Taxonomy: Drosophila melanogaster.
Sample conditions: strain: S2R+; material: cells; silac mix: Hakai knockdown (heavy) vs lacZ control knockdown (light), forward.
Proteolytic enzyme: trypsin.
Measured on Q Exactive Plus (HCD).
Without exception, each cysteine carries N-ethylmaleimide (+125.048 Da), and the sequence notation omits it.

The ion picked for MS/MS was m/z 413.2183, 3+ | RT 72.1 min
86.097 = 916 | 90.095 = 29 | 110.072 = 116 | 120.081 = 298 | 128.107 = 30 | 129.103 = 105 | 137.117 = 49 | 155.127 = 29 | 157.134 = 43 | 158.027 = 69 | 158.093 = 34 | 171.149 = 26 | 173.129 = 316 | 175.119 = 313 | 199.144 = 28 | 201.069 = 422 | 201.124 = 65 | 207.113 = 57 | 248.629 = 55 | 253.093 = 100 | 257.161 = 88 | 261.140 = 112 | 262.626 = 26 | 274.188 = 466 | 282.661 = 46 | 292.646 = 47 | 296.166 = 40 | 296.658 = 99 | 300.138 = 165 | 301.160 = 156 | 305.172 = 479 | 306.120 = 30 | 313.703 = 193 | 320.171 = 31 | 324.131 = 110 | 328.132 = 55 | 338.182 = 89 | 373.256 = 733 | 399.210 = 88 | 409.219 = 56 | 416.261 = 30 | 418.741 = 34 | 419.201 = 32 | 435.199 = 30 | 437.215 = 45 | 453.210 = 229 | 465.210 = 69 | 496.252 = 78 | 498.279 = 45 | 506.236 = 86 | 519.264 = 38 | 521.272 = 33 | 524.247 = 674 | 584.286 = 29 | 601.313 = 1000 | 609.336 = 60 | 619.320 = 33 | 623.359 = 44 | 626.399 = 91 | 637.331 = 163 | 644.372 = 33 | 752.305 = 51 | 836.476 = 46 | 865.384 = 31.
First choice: SIHDAICVVR
Estimated probability: 50%
Could also be: SLHDALCVVR (confidence 50%)
The I/L forms fit the peaks equally well.
Precursor neutral mass: 1236.633 Da
Labelled peaks (first sequence): L/I immonium at 86.097, H immonium at 110.072, y_1-NH3+ at 158.093, VV-CO internal at 171.149, a_2+ at 173.129, y_1+ at 175.119, VV internal at 199.144, b_2+ at 201.124, HD internal at 253.093, y_2-NH3+ at 257.161, b_5++ at 262.626, y_2+ at 274.188, y_4-NH3++ at 292.646, CV-CO internal at 300.138, y_4++ at 301.160, b_3-H2O+ at 320.171, HDA internal at 324.131, CV internal at 328.132, b_3+ at 338.182, y_3+ at 373.256, b_4-H2O+ at 435.199, IHDA internal at 437.215, b_4+ at 453.210, a_5+ at 496.252, b_5-H2O+ at 506.236, y_8++ at 519.264, b_5+ at 524.247, y_4-NH3+ at 584.286, y_4+ at 601.313, a_6+ at 609.336, b_6-H2O+ at 619.320, b_6+ at 637.331, b_7+ at 865.384